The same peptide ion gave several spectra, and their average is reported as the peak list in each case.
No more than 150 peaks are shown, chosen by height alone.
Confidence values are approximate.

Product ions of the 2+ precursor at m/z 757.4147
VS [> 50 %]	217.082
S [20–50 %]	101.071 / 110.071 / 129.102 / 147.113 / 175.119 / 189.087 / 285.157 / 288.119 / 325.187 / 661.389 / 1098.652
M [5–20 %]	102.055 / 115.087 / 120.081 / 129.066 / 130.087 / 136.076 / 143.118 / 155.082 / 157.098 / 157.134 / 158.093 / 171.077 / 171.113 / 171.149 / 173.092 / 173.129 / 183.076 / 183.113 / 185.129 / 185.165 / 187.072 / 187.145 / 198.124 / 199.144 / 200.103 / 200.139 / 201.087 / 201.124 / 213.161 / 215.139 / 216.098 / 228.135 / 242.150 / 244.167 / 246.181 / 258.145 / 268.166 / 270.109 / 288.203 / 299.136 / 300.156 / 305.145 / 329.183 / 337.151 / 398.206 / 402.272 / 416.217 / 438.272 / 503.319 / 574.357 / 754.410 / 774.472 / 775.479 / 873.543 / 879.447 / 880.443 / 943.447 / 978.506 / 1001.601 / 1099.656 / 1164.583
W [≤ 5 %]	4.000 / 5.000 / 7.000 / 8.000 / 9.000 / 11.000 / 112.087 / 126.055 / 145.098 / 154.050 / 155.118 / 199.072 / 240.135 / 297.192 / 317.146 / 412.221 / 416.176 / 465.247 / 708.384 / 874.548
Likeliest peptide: SEAQPQVISATGVVK
Chance of being right: 0.99
Chemical formula: C65H112N18O23 | Theoretical neutral mass: 1512.8148 Da | Intensity explained: 50% | Backbone bonds with an ion: 12 of 14 | From protein: Cation efflux system protein CusF (cusF, P77214) | Protein's organism: Escherichia coli | Order not shown by the fragments: S1-E2, G12-V13
Identified fragments: imm(Q) (101.071); imm(E) (102.055); y1-18 (129.102); y1-17 (130.087); y1 (147.113); a2 (189.087); b2-18 (199.072); b2 (217.082); internal TGV-18 (240.135); y2 (246.181); internal TGV (258.145); b3-18 (270.109); b3 (288.119); internal SATG (317.146); internal PQV (325.187); internal ATGV (329.183); y4 (402.272); b4 (416.176); internal PQVI (438.272); y5 (503.319); y6 (574.357); y7 (661.389); y8 (774.472); y8 iso1 (775.479); y9 (873.543); y9 iso1 (874.548); y10 (1001.601); y11 (1098.652); y11 iso1 (1099.656)

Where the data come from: The sample originates from Escherichia coli. Fragmented by HCD.